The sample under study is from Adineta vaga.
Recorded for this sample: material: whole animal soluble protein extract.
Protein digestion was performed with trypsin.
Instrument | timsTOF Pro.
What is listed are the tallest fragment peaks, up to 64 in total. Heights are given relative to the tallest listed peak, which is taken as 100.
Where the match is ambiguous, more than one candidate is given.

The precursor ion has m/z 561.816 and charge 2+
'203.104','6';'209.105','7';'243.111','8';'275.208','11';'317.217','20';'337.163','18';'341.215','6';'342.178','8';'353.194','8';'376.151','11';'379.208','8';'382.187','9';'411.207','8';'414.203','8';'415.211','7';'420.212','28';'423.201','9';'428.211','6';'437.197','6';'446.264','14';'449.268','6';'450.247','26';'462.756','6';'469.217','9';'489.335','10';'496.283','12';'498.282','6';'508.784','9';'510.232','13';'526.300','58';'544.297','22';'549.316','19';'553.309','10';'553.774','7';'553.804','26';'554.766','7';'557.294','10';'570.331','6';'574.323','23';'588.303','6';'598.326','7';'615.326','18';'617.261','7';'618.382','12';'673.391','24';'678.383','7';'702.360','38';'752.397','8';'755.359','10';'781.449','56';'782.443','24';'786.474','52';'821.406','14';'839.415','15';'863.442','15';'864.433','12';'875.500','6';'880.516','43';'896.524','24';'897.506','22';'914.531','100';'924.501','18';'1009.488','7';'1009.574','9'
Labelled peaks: 209.105: b2, 317.217: y3, 337.163: b3, 379.208: int. HQL, 414.203: int. VQEG, 446.264: y4, 450.247: b4, 526.300: y9++, 549.316: b5, 553.309: parent-NH3++, 557.294: y5-NH3, 574.323: y5, 673.391: y6, 786.474: y7, 863.442: b8, 896.524: y8-H2O, 897.506: y8-NH3, 914.531: y8
Interpretation: AHQLVQEGIK
Estimated probability: 0.99
Calculated monoisotopic mass: 1121.6193 Da
Backbone bonds with an ion: 8 of 9
Observed mass: 1121.617 Da
Order not fixed by the main ion series: I9-K10
Apparently also in the isolation window: DGIHSPFHSK/2 at m/z 562.78, with 423.201: b4, 510.232: b5, 615.326: y5, 702.360: y6, 839.415: y7